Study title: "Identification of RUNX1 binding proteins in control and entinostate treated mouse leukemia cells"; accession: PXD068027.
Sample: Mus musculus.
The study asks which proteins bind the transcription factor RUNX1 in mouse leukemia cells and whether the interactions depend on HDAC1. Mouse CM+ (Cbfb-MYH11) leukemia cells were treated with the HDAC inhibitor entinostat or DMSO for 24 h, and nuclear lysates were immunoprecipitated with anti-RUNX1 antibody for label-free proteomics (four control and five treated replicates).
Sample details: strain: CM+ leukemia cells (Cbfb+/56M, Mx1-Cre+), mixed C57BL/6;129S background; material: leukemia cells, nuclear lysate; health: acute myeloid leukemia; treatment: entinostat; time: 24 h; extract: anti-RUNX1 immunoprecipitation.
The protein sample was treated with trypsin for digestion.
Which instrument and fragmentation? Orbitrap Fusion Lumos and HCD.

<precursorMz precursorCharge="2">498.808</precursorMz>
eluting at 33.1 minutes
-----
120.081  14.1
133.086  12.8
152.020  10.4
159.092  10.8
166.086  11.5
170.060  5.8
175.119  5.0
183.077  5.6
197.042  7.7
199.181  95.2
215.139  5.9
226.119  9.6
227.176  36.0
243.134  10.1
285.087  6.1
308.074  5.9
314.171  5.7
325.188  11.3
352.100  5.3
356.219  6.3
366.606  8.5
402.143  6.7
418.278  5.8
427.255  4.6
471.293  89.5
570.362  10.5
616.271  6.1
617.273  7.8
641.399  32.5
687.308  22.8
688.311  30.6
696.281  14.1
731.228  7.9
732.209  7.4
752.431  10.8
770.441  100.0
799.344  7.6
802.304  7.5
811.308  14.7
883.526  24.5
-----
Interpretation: ILEAVPQVK
Reliability: firm, 99%
Mods: none | Calculated mass: 995.6015 Da | Cleavages seen: 5 of 8 | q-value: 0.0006 | Species: Mus musculus
Peak labels: y7+ = 770.441; a2+ = 199.181; y4+ = 471.293; b2+ = 227.176; y6+ = 641.399; y8+ = 883.526; internal VPQ = 325.188; y7-H2O+ = 752.431; y5+ = 570.362; internal LE = 243.134; internal PQ = 226.119; b3+ = 356.219; internal LE-CO = 215.139; internal LEA = 314.171; b4+ = 427.255